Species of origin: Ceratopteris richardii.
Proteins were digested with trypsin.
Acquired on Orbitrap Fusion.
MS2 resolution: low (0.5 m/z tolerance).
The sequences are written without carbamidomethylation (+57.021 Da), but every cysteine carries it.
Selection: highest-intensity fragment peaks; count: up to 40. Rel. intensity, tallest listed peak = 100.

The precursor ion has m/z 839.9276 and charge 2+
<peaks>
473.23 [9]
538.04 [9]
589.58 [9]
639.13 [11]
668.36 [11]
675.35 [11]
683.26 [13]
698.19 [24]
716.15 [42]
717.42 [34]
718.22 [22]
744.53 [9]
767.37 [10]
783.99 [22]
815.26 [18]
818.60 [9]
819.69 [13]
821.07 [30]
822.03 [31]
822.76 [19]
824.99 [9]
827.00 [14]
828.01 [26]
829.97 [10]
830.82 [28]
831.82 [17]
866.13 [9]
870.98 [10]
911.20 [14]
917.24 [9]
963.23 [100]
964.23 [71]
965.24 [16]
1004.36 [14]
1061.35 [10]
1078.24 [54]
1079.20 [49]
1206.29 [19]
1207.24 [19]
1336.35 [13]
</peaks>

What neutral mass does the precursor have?
(m/z − 1.00728) × 2 = 1677.841 Da.

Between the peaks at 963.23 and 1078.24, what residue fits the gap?
With a residue mass of 115.03, aspartate (D) matches the gap of 115.01.

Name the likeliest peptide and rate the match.
* IMVEKDPVQTSFER (prob. 99%)

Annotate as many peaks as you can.
538.04 [y4], 639.13 [y5], 767.37 [y6], 866.13 [y7], 963.23 [y8], 1078.24 [y9], 1206.29 [y10], 668.36 [y11^2+], 717.42 [y12^2+], 716.15 [b6], 1061.35 [y9-NH3], 698.19 [b6-H2O], 473.23 [b4 or y8-H2O^2+], 830.82 [prec-H2O^2+], 964.23 [y8 isotope]

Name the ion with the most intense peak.
The signal at m/z 963.23 is annotated y8: the last 8 residues (PVQTSFER), charge 1+.

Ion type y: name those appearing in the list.
y4, y5, y6, y7, y8, y9, y10, y11 and y12.